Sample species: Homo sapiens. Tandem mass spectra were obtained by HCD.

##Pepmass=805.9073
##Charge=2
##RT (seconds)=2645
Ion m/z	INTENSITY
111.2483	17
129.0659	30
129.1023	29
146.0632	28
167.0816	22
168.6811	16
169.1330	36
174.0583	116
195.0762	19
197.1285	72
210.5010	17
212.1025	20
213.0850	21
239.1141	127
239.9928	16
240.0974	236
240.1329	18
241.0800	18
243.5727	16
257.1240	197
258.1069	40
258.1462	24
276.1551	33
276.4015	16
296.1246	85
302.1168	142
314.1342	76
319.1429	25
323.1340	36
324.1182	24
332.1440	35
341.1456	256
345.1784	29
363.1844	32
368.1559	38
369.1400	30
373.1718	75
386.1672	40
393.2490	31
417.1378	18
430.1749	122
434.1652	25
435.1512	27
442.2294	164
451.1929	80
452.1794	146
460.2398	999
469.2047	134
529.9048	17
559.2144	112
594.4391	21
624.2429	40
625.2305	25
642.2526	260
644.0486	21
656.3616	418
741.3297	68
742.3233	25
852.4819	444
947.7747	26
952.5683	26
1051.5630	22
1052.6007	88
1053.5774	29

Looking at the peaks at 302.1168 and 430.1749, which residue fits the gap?
It works out to 128.0581, which fits glutamine (Q) (residue mass 128.0586).

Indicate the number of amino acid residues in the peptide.
14 residues in total.

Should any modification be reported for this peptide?
The answer is yes: acetylation on the N-terminus.

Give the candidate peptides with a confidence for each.
* (+42.01)-MQQETVPVPVPSEK 0.99

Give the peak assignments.
460.2398: y4
852.4819: y8
656.3616: y6
642.2526: b5-H2O
240.0974: int. QE-H2O
257.1240: int. QQ
442.2294: y4-H2O
302.1168: b2
430.1749: b3
174.0583: b1
559.2144: b4
1052.6007: y10
296.1246: int. PSE-H2O
314.1342: int. PSE
197.1285: int. VP
741.3297: b6-H2O
258.1069: int. QE
386.1672: int. QQE
368.1559: int. QQE-H2O
169.1330: int. VP-CO
276.1551: y2
363.1844: y3
393.2490: int. VPVP
129.1023: y1-H2O
345.1784: y3-H2O
146.0632: a1
258.1462: y2-H2O

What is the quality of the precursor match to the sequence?
Taking 805.9084 as the calculated m/z, the error equals -1.3 ppm.

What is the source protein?
Protein CMSS1 (CMSS1, Q9BQ75), residues 35 to 48.

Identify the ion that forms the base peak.
m/z 460.2398 is due to y4, that is, the last 4 residues (PSEK), charge 1+.

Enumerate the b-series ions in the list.
b1, b2, b3 and b4.